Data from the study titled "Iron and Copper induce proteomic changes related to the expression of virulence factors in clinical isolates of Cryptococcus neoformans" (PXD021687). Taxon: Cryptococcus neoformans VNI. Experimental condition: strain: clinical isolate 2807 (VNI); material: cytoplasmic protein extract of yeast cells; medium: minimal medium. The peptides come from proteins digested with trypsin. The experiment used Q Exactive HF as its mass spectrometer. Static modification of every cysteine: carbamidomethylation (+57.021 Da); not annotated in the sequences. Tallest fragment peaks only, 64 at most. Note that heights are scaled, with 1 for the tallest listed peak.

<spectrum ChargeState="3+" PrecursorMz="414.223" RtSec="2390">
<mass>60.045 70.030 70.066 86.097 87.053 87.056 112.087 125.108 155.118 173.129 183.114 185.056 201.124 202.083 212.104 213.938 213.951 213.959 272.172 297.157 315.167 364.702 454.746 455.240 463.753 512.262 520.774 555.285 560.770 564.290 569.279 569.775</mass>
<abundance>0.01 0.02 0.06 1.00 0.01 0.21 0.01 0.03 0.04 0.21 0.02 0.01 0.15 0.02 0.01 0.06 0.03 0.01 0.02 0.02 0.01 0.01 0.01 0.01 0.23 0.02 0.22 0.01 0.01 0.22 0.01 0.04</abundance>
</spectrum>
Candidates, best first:
  LSNPTGGWRPR | 99%
Modified residues: none
Theoretical neutral mass: 1239.6473 Da
Share of listed intensity explained: 90%
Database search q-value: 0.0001
Protein match: Large subunit ribosomal protein L7e (CNAG_00656, J9VM66)
Residues: 214-224
Organism: Cryptococcus neoformans
Precursor neutral mass: 1239.647 Da
Fragment annotation:
y2 +PR 272.172
y6^2 364.702
y8^2 +PT 463.753
y9^2 +N 520.774
y10^2 +S 564.290
b2 +LS 201.124
b3 +N 315.167
y8-H2O^2 454.746
y8-NH3^2 455.240
y9-NH3^2 512.262
y10-H2O^2 555.285
b2-H2O 183.114
b3-H2O 297.157
a2 173.129
internal SN 202.083
internal NP 212.104
imm(S) 60.045
imm(P) 70.066
imm(L/I) 86.097
imm(N) 87.056
imm(R-NH3) 112.087